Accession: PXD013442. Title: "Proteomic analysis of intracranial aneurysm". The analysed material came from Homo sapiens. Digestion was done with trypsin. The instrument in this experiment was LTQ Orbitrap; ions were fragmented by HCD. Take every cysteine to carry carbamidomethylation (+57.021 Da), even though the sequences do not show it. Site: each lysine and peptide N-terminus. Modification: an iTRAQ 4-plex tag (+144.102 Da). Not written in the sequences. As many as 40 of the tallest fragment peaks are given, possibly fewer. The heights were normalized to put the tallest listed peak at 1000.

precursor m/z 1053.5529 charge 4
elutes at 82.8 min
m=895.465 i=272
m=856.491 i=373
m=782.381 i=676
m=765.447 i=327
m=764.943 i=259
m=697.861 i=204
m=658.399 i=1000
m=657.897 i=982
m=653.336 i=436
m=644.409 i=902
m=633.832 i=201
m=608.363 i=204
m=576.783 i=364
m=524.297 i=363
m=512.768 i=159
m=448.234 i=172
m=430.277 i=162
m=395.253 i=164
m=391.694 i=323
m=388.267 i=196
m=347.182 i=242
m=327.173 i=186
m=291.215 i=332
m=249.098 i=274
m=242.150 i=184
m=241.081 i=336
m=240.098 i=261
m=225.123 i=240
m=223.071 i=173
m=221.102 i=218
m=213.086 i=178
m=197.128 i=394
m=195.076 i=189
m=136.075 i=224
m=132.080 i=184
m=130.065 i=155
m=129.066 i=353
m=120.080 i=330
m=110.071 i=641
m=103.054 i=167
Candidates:
1. LHEEEIQELQAQIQEQHVQIDVDVSKPDLTAALR	probable
Calculated monoisotopic mass: 4210.2113 Da
Precursor mass error: -6.8 ppm
Share of listed intensity explained: 63%
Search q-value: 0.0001
Protein: Vimentin (VIM, P08670)
Protein positions: 237-270
Species: Homo sapiens
Precursor neutral mass: 4210.182 Da
Fragment ions: 110.071 = imm. H, 213.086 = internal-PD, 242.150 = internal-IQ, 327.173 = b4++, 391.694 = b5++, 395.253 = b2, 430.277 = y4, 448.234 = b6++, 524.297 = b3, 576.783 = b8++, 608.363 = y10++, 644.409 = y6, 653.336 = b4, 657.897 = y11++, 658.399 = y11++ isotope, 764.943 = y13++, 765.447 = y13++ isotope, 782.381 = b5, 856.491 = y8, 895.465 = b6